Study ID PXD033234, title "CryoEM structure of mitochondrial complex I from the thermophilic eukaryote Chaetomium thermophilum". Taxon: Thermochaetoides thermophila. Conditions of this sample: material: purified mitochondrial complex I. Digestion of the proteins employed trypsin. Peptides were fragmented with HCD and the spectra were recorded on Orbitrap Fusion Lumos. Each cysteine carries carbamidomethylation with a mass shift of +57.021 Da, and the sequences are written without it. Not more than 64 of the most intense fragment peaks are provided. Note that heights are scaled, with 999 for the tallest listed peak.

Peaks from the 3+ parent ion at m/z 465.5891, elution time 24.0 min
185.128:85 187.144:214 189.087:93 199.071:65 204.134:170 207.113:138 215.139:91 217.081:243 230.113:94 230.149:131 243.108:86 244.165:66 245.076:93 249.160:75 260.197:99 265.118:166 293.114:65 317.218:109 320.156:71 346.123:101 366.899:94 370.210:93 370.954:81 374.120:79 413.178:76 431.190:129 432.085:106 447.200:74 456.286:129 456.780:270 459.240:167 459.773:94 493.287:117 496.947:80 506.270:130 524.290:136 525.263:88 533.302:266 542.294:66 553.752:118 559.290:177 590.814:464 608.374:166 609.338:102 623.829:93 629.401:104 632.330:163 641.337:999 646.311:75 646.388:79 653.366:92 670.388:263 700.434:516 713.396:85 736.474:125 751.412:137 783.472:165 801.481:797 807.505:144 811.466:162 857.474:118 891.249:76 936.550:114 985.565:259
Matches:
- ITDEEAKYKLGK (99%)
Error: +0.1 ppm
Cleavages seen: 9 of 11
Order not fixed by the main ion series: Y8-K9, G11-K12
Explained peaks: [(187.144, "a2"), (204.134, "y2"), (215.139, "b2"), (317.218, "y3"), (346.123, "int(TDE)"), (374.120, "int(DEE)"), (459.773, "y8-18(2+)"), (524.290, "y9-18(2+)"), (533.302, "y9(2+)"), (590.814, "y10(2+)"), (608.374, "y5"), (632.330, "y11-18(2+)"), (641.337, "y11(2+)"), (736.474, "y6"), (807.505, "y7"), (936.550, "y8")]